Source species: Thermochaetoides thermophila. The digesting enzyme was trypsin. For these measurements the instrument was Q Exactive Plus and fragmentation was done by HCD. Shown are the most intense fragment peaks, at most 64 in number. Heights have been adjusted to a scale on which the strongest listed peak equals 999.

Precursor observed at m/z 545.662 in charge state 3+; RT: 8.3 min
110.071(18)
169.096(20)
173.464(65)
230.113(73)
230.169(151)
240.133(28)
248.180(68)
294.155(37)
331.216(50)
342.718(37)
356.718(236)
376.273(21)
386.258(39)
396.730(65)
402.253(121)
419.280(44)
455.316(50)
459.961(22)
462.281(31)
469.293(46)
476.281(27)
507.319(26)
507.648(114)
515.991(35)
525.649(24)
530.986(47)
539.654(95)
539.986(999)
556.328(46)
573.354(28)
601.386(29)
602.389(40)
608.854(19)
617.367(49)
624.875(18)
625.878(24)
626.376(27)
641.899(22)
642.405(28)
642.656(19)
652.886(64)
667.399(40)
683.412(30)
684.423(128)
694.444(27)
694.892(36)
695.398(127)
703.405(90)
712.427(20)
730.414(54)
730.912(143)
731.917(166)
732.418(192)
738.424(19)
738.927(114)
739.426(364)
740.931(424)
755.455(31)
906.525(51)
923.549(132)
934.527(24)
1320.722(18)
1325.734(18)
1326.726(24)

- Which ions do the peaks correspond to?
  {"169.096": "int(AP)", "230.113": "y(2)", "230.169": "tag ion", "240.133": "int(PAA)", "331.216": "b(1)", "342.718": "y(4)^2", "356.718": "b(5)^2", "396.730": "b(6)-NH3^2", "402.253": "b(2)", "455.316": "int(PK[+229.1629])", "462.281": "y(7)^2", "476.281": "b(8)^2", "539.654": "p-H2O^3", "539.986": "p-NH3^3", "556.328": "b(4)", "608.854": "y(10)-NH3^2", "617.367": "y(10)^2", "652.886": "y(11)^2", "667.399": "y(4)-NH3", "684.423": "y(4)", "694.444": "int(PAAPK[+229.1629])", "695.398": "b(5)-NH3", "712.427": "b(5)", "738.424": "y(5)-NH3", "755.455": "y(5)", "906.525": "y(7)-NH3", "923.549": "y(7)", "934.527": "b(8)-NH3"}

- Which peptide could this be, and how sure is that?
  [+229.1629]-TAPGRPAAPK[+229.1629]PN
Reliability: 99%

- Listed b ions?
  b1, b2, b4, b5 and b8.

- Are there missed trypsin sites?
  No, none.

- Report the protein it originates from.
  Putative LAS seventeen-binding protein (CTHT_0044180, G0S914, Chaetomium thermophilum), residues 331 to 342.

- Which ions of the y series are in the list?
  y2, y4, y5, y7, y10 and y11.